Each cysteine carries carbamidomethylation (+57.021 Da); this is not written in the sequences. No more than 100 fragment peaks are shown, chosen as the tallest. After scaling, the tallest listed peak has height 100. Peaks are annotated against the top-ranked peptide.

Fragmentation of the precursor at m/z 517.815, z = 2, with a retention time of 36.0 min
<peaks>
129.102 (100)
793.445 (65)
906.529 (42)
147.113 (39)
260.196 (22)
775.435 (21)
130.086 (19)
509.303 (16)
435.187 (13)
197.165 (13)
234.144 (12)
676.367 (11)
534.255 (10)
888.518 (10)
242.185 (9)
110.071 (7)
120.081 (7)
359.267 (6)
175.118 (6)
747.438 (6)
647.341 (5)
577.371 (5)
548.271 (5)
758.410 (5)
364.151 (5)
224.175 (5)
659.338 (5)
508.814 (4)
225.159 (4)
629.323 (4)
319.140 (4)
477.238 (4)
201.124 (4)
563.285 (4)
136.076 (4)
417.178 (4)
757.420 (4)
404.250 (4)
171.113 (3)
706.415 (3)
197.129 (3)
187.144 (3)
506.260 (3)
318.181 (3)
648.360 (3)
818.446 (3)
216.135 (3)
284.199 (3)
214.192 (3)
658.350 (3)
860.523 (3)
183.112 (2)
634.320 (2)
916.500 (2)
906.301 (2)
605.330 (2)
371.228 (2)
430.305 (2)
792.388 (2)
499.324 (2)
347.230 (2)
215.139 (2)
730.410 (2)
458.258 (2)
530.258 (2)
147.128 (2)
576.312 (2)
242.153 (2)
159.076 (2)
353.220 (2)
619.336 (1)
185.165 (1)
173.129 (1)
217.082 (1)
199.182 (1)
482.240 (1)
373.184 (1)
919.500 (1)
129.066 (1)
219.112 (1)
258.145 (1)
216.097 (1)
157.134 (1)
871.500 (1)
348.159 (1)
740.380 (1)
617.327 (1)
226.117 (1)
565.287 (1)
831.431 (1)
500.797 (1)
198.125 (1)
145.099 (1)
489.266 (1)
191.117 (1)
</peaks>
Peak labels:
- y1 +K, 147.113
- y2 +L, 260.196
- y3 +V, 359.267
- y4 +A, 430.305
- y5 +F, 577.371
- y6 +E, 706.415
- y7 +S, 793.445
- y8 +L, 906.529
- b2 +KL, 242.185
- b4 +SE, 458.258
- b5 +F, 605.330
- b6 +A, 676.367
- b7 +V, 775.435
- b8 +L, 888.518
- y1-H2O, 129.102
- y1-NH3, 130.086
- b2-H2O, 224.175
- b2-NH3, 225.159
- b6-H2O, 658.350
- b6-NH3, 659.338
- b7-H2O, 757.420
- b7-NH3, 758.410
- b8-NH3, 871.500
- a2, 214.192
- a7, 747.438
- a8, 860.523
- precursor-H2O²⁺, 508.814
- precursor-NH3²⁺, 509.303
- AV internal, 171.113
- LS-CO internal, 173.129
- LS-H2O internal, 183.112
- FA-CO internal, 191.117
- LS internal, 201.124
- SE internal, 217.082
- FA internal, 219.112
- AVL internal, 284.199
- FAV internal, 318.181
- SEF internal, 364.151
- SEFA internal, 435.187
- LSEF internal, 477.238
- imm(F), 120.081
Candidate peptides:
1. KLSEFAVLK (prob. 0.99)
PTMs: none
Theoretical neutral mass: 1033.6172 Da
Share of listed intensity explained: 75%
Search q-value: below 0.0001
From protein: Nesprin-1 (Syne1, Q6ZWR6)
Location: 5121-5129
Precursor neutral mass: 1033.615 Da
Residues the ladder does not order: none

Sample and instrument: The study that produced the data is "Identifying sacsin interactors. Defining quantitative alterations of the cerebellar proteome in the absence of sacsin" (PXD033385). Organisms in this study: Homo sapiens and Mus musculus. Recorded for this sample: strain: C57BL/6; material: cerebellum; genotype: wild type; extract: whole tissue lysate (8 M urea); method: Orbitrap Exploris 480. Protein digestion was performed with trypsin. Fragmentation = HCD.